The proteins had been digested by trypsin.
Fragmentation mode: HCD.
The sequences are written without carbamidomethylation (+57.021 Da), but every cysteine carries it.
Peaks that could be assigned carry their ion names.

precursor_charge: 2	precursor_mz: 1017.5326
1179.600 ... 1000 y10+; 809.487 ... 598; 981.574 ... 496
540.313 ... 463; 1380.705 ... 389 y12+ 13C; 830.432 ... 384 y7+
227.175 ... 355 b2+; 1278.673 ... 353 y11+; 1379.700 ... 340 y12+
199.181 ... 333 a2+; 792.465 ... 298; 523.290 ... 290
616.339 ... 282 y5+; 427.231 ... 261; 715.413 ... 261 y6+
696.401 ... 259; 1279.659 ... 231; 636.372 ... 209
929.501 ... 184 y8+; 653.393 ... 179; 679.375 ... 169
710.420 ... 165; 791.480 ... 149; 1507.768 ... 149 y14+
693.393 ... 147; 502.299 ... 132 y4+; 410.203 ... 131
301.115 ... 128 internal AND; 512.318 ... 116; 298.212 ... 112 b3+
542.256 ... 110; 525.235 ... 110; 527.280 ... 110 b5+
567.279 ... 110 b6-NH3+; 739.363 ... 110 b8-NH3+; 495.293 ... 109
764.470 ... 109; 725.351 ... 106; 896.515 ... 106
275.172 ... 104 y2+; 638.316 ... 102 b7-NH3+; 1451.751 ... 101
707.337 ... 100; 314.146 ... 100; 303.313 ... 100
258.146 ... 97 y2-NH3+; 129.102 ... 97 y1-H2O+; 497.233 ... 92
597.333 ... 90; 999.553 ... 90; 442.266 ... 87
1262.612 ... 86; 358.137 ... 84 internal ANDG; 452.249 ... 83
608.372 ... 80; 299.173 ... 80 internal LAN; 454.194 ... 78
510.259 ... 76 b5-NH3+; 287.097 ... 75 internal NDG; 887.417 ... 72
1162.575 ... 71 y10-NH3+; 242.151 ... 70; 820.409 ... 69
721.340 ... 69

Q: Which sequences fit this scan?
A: LLANDGATVYSVDVNNIQK
Estimated confidence: confident, 99%
Could also be: none

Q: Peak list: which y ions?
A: y2, y4, y5, y6, y7, y8, y10, y11, y12 and y14.